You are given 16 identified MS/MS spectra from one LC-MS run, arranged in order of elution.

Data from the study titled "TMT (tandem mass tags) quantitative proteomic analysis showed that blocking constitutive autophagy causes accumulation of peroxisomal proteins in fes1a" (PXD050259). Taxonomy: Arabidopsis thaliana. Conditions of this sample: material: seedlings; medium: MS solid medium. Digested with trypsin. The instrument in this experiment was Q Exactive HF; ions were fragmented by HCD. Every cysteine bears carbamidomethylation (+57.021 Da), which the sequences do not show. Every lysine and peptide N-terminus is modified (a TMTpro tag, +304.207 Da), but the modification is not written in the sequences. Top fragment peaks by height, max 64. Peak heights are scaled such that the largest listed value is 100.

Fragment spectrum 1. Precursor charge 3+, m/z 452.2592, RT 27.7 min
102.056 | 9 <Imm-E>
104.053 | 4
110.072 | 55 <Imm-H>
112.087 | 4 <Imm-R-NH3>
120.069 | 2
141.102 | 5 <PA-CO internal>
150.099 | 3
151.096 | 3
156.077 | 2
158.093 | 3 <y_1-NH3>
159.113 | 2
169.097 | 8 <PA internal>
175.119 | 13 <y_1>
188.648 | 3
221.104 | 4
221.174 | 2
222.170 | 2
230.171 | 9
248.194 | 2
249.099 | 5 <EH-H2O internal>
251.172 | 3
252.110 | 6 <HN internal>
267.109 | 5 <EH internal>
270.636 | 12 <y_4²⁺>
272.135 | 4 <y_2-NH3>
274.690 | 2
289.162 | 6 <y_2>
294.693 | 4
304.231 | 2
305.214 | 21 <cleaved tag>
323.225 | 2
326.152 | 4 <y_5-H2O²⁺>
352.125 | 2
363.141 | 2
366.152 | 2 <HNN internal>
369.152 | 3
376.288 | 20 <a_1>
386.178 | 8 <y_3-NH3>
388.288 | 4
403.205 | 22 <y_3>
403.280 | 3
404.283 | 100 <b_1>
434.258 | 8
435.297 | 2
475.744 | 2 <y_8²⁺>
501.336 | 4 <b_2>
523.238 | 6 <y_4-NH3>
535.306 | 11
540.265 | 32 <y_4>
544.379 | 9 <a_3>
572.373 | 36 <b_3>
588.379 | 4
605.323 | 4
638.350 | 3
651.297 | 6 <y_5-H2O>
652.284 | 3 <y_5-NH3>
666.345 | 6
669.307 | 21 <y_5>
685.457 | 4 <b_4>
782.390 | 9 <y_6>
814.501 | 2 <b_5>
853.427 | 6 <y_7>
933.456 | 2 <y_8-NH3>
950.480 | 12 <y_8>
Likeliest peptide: VPALEHNNR isolated at M+1 (almost certain, 99%)
Molecular formula: C52[13C]7H97N17[15N]2O17
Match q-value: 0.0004

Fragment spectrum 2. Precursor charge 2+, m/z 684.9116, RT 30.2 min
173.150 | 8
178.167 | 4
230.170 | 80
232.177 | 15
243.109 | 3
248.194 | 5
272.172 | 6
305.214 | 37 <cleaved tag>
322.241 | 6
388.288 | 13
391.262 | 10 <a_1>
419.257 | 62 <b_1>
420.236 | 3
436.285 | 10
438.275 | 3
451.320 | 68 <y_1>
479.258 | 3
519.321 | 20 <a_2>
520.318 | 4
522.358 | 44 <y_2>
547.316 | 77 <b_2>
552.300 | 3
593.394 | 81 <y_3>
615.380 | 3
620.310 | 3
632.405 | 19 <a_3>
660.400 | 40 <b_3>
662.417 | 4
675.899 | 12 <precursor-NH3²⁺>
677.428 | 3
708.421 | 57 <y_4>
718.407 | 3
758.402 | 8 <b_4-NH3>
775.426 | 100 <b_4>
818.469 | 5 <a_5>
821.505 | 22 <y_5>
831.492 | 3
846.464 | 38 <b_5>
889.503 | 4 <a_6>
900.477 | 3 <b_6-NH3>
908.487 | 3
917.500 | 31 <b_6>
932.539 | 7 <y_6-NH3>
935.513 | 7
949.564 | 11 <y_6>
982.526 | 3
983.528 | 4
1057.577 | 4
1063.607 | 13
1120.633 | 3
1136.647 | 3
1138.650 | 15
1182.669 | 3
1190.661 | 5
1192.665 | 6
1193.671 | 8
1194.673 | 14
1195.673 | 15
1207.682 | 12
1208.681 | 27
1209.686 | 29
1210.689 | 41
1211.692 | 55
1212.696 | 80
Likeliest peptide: NQIDAAK isolated at M+1 (almost certain, 99%)
Molecular formula: C47[13C]14H104N12[15N]4O18
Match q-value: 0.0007

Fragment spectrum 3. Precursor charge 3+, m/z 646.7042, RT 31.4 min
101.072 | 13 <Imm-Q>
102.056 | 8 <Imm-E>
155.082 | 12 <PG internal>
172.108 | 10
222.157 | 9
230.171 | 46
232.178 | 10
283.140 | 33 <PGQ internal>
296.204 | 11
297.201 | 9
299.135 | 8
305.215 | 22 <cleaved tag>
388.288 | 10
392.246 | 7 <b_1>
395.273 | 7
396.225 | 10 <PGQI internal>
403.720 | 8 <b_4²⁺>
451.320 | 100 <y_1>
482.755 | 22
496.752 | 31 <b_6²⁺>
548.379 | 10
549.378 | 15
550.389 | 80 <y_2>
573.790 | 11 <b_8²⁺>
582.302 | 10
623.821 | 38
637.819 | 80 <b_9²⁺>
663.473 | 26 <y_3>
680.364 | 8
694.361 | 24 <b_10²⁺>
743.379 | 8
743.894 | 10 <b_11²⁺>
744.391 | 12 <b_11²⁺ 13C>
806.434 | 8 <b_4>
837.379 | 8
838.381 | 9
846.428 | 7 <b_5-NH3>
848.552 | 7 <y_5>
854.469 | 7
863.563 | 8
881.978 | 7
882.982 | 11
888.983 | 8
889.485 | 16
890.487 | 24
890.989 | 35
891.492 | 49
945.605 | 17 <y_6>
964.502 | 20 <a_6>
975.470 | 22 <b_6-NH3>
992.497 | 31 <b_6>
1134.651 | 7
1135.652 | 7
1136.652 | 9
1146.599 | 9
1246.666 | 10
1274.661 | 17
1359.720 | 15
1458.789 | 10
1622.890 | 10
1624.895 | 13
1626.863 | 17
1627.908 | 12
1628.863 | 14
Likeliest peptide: SREEGEPGQIVK isolated at M+1 (almost certain, 99%)
Molecular formula: C71[13C]14H143N19[15N]4O27
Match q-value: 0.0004

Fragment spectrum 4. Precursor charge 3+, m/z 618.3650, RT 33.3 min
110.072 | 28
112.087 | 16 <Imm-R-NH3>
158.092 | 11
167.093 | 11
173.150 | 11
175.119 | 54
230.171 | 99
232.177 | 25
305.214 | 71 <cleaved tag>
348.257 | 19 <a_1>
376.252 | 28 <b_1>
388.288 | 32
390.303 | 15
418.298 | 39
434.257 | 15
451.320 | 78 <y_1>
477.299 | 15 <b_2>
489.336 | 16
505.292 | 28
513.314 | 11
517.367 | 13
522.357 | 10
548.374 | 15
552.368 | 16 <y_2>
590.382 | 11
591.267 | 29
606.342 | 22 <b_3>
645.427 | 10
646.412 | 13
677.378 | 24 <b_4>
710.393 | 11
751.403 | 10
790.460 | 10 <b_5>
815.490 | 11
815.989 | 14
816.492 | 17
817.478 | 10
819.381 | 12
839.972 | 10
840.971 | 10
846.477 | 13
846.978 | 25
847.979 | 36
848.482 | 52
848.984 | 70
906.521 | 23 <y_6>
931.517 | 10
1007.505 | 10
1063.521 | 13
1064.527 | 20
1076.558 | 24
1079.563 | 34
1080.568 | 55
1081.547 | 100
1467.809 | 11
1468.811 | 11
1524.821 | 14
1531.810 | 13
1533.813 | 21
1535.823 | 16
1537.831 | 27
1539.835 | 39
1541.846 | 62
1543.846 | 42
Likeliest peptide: ATEALRPGAETK isolated at M+1 (highly likely, 90%)
Molecular formula: C68[13C]14H140N18[15N]4O25
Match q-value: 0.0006

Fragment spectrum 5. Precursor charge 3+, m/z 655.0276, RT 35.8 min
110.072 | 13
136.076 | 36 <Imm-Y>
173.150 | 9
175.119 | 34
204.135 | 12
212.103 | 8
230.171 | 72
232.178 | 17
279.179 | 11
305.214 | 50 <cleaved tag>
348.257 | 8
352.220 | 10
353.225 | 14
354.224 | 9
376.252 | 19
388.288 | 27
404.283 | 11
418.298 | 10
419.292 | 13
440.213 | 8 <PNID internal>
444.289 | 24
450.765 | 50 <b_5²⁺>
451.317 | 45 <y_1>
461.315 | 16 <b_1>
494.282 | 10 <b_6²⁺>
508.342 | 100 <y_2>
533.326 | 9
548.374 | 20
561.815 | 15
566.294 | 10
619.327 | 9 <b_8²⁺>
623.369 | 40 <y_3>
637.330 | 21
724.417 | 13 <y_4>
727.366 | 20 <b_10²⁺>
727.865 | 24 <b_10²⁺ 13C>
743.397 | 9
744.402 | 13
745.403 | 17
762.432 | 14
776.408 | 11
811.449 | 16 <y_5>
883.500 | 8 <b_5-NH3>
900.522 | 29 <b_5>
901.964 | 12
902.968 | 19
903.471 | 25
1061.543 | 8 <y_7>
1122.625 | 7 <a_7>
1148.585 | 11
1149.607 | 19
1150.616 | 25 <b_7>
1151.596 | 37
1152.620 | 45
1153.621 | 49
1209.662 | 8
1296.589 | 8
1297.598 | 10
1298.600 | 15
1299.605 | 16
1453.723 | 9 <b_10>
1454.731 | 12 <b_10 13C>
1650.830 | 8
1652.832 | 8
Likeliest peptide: RPNIDSYSTN[Deamidated]GK isolated at M+2 (highly likely, 90%)
Molecular formula: C72[13C]14H139N19[15N]4O28

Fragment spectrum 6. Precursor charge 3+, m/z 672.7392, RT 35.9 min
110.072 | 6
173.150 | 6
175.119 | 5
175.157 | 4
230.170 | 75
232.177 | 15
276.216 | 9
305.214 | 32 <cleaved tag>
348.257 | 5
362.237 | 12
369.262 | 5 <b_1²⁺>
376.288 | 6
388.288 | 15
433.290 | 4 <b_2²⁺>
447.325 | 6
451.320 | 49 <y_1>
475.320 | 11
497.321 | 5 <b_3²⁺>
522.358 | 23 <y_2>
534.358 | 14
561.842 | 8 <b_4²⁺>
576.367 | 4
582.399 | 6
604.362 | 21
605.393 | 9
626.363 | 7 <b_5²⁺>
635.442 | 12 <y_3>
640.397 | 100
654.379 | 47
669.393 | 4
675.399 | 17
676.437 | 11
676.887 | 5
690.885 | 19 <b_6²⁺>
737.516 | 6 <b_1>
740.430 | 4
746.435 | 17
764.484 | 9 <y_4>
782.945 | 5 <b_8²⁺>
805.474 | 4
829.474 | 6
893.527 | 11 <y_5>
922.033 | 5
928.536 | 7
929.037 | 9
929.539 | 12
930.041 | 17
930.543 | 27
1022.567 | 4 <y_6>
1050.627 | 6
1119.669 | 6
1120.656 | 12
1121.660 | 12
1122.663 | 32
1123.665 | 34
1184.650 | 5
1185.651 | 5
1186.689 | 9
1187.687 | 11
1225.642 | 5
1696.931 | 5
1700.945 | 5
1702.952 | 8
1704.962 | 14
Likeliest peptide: KQQEEELAK isolated at M+1 (almost certain, 99%)
Molecular formula: C70[13C]21H154N16[15N]6O27
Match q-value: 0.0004

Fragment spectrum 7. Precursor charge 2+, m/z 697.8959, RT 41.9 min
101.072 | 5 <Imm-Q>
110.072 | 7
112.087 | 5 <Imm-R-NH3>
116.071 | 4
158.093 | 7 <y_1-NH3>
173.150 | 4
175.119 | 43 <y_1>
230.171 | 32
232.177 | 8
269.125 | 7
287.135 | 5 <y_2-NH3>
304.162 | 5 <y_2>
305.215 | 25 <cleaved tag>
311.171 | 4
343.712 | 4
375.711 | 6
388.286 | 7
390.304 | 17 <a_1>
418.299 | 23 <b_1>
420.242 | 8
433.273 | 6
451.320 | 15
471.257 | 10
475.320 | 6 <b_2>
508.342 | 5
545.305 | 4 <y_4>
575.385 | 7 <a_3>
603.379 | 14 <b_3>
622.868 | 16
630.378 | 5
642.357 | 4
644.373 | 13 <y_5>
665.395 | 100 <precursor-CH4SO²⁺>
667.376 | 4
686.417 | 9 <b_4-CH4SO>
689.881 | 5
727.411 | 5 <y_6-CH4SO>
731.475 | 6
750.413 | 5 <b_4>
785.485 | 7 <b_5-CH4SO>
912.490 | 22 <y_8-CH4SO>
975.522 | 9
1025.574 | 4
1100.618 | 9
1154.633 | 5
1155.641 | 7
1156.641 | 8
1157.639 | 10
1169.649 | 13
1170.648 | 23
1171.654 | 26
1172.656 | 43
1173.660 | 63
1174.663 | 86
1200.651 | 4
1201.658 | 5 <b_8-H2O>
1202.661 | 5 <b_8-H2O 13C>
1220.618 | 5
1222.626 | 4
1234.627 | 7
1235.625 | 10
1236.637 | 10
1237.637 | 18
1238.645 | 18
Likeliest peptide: IGQM[Oxidation]VQIER isolated at M+1 (almost certain, 99%)
Molecular formula: C53[13C]7H105N15[15N]2O18S
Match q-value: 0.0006

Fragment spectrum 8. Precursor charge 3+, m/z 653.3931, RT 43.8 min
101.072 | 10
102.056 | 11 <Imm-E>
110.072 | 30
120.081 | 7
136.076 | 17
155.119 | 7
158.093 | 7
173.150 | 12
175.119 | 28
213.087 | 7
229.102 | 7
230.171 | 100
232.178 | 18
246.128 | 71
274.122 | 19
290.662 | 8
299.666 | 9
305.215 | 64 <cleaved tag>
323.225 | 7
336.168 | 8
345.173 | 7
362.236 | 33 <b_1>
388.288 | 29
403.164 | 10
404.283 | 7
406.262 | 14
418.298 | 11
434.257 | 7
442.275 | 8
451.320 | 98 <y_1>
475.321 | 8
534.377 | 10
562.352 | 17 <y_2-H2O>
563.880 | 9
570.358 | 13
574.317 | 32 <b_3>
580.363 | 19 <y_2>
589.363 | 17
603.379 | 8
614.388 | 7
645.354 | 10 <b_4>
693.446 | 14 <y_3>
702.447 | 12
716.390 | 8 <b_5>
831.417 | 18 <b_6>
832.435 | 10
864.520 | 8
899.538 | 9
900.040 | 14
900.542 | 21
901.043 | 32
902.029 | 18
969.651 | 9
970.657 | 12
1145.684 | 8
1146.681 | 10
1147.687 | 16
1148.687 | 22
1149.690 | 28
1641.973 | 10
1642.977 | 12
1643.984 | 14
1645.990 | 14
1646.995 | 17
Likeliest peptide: GPDAADKLEK isolated at M+2 (almost certain, 99%)
Molecular formula: C68[13C]21H149N15[15N]6O26
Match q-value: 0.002

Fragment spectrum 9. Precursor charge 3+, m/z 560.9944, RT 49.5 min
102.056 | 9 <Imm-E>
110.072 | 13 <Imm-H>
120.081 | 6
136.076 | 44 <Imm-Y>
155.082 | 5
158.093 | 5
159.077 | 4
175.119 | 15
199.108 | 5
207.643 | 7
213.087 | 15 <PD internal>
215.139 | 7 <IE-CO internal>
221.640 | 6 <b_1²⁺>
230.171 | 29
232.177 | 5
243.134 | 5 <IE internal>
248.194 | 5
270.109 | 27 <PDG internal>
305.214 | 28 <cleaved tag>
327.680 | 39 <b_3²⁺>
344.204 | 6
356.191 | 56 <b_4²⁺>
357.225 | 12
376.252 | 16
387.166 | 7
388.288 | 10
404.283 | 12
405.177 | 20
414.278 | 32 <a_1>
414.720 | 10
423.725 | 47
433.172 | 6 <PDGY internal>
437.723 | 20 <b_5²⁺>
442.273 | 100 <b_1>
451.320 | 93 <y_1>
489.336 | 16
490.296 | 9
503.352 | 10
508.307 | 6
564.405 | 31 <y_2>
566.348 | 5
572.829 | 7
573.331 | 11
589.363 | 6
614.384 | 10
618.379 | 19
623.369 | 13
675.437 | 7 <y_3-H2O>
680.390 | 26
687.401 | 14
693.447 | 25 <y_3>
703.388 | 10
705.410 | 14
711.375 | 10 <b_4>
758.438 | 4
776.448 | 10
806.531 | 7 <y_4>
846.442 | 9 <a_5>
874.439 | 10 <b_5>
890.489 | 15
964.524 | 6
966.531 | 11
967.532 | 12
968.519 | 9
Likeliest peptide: HPDGYIELK isolated at M+1 (almost certain, 99%)
Molecular formula: C65[13C]14H124N14[15N]4O21
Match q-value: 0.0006

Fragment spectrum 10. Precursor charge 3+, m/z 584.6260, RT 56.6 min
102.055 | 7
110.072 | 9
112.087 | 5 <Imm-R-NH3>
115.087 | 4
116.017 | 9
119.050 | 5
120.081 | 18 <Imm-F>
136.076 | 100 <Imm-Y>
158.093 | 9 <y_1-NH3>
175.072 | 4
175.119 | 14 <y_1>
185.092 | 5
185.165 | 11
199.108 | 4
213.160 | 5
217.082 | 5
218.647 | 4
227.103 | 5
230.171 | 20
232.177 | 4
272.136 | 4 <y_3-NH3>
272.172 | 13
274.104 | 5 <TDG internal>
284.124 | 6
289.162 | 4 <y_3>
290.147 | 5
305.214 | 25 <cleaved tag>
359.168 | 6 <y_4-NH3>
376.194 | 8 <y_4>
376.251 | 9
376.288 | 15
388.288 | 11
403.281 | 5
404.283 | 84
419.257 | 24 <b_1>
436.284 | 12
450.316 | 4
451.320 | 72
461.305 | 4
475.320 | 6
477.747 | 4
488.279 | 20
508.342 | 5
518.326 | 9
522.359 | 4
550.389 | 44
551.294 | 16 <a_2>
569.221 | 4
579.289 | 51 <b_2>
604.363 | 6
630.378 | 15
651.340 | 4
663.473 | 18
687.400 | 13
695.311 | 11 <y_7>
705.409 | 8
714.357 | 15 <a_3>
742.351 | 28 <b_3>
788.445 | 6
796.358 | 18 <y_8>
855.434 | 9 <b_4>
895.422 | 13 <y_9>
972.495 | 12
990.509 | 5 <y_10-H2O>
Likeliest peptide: NCYIVTDGFSGGR isolated at M+2 (almost certain, 99%)
Molecular formula: C69[13C]7H117N19[15N]2O24S
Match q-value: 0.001

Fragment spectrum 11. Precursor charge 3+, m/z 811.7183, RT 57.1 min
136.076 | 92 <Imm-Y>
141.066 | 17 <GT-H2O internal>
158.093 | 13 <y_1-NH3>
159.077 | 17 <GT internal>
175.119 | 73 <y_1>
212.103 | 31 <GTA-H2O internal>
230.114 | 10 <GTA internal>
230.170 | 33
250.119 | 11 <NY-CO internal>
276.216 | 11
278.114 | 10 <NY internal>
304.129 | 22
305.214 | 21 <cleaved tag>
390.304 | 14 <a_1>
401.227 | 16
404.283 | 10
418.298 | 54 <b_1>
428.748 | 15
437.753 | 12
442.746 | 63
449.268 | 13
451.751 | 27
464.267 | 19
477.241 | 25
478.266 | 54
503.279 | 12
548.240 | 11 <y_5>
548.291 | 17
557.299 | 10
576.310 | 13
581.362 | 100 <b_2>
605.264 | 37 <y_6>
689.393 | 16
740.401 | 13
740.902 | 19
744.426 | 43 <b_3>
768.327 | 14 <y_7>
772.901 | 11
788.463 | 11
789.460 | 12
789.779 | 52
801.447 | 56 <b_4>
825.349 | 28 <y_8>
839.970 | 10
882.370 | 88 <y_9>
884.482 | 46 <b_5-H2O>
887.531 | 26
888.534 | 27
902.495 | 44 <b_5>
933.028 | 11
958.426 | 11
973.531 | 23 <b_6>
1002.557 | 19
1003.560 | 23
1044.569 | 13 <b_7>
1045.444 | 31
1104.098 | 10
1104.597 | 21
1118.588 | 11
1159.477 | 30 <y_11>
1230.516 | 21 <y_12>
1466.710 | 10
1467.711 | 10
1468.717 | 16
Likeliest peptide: IYYGTAASAANYGGYGGNSDR isolated at M+1 (almost certain, 99%)
Molecular formula: C100[13C]7H155N27[15N]2O36
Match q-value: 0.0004

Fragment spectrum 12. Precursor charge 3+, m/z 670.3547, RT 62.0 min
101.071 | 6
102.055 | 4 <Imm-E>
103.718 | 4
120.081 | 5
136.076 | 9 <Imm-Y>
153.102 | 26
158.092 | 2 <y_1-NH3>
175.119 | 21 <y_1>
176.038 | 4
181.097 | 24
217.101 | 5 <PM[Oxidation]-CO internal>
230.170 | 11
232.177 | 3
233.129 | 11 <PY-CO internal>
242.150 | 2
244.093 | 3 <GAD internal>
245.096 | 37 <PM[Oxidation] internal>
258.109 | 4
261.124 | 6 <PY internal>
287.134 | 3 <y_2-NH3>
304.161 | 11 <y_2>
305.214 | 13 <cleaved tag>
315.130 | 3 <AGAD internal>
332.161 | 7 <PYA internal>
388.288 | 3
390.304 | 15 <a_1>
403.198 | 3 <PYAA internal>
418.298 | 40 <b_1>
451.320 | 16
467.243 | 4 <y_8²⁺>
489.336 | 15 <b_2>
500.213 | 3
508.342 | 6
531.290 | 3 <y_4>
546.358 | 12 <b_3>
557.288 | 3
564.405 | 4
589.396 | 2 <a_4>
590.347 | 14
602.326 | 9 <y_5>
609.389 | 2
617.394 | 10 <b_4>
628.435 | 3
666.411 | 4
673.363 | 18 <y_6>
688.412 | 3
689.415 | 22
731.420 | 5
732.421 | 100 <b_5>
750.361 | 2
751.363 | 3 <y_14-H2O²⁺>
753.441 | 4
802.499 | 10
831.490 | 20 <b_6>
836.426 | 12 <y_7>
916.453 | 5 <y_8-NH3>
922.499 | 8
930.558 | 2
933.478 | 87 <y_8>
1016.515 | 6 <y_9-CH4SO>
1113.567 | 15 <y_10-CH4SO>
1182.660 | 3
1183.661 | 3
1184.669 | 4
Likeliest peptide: IAGADVPM[Oxidation]PYAANLER isolated at M+1 (almost certain, 99%)
Molecular formula: C82[13C]7H143N21[15N]2O27S
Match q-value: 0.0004

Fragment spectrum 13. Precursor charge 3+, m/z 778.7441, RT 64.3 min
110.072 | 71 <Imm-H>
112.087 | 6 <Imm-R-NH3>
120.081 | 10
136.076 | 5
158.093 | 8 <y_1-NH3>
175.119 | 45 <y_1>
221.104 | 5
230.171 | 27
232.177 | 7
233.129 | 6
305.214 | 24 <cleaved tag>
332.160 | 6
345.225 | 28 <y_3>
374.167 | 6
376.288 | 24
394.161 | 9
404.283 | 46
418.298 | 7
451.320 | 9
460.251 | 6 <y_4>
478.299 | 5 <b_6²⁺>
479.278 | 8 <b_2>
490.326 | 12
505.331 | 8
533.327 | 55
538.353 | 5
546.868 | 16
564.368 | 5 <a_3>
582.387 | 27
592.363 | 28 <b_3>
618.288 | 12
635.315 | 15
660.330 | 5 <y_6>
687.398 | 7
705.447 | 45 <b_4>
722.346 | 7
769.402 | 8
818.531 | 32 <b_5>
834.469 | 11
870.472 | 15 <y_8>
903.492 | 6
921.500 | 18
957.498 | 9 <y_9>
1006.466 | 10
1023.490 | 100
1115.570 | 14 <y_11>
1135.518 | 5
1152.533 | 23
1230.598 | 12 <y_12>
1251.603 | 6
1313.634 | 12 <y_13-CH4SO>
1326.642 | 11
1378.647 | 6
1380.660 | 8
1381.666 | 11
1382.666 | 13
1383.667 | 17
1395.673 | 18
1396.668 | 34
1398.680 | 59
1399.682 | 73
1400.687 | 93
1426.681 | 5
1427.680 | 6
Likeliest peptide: SSLLLHM[Oxidation]DGTSPIAEDIGR isolated at M+2 (almost certain, 99%)
Molecular formula: C93[13C]7H167N25[15N]2O34S
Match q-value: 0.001

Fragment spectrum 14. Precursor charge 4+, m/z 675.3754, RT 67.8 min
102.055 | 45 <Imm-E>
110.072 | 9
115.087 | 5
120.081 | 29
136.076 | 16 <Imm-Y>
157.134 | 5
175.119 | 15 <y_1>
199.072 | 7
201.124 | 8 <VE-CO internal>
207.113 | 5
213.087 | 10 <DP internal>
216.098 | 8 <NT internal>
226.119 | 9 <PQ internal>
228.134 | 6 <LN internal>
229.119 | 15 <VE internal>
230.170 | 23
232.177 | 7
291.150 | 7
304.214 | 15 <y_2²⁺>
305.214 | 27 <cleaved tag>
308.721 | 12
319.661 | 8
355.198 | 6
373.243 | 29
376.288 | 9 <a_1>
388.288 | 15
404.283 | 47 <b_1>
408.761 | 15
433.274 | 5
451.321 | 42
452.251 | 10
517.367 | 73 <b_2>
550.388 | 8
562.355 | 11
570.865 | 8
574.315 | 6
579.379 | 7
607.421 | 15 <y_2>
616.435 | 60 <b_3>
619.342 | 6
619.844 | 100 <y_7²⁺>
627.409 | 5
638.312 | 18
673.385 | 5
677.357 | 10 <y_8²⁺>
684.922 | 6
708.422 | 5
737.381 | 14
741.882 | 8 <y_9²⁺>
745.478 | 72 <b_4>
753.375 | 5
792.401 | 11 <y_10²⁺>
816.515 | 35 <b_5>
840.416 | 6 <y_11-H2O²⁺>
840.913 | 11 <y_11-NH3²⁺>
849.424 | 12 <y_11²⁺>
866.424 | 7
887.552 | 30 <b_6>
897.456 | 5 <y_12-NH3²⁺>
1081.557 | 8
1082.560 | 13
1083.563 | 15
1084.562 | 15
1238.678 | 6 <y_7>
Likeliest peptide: VIVEAALNTEDPQYQDKR isolated at M+1 (almost certain, 99%)
Molecular formula: C106[13C]14H195N27[15N]4O38
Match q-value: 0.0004

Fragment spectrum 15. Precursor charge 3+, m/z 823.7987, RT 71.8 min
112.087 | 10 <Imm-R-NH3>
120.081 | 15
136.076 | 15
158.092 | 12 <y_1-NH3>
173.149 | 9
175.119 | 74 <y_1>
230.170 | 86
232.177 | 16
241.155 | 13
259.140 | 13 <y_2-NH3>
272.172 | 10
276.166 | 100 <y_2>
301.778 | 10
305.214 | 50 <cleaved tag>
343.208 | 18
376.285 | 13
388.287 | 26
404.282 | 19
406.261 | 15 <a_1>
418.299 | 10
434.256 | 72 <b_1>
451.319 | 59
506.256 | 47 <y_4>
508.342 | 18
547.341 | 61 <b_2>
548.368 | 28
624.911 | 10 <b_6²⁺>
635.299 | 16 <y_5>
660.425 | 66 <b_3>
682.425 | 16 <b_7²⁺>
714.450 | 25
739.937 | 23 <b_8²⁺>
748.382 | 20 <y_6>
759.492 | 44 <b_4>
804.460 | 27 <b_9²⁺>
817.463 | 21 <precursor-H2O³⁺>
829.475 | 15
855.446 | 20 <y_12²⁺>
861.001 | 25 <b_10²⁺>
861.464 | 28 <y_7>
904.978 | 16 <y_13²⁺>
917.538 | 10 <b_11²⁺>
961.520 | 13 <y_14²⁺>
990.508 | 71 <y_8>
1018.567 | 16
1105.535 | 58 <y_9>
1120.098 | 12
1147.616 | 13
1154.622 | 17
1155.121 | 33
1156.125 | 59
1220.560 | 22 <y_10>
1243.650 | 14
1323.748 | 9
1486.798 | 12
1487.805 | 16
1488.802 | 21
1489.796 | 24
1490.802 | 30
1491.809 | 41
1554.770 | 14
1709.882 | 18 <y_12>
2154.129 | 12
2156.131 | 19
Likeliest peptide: ELLVGKDDELLETETR isolated at M+1 (almost certain, 99%)
Molecular formula: C95[13C]14H184N22[15N]4O37
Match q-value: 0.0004

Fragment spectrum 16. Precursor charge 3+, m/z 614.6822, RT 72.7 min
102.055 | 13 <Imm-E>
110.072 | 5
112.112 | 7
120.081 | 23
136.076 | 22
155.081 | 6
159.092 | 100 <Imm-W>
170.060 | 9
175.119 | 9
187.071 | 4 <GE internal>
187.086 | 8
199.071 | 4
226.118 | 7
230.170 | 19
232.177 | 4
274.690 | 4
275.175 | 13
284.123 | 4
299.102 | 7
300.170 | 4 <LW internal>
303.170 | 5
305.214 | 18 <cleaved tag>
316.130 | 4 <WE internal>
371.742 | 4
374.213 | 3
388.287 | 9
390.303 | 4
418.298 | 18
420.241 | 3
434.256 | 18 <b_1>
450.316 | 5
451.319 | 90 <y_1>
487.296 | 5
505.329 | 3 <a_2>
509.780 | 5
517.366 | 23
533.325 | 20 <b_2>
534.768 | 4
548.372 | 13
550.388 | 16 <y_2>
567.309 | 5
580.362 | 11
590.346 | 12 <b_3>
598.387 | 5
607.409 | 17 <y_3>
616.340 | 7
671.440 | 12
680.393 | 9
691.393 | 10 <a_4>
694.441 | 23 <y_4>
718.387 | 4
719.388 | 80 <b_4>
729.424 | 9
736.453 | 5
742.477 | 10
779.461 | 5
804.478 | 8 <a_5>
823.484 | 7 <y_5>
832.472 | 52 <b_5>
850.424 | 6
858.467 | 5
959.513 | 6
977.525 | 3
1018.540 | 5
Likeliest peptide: EVGELWESGVK isolated at M+1 (almost certain, 99%)
Molecular formula: C71[13C]14H135N15[15N]4O25
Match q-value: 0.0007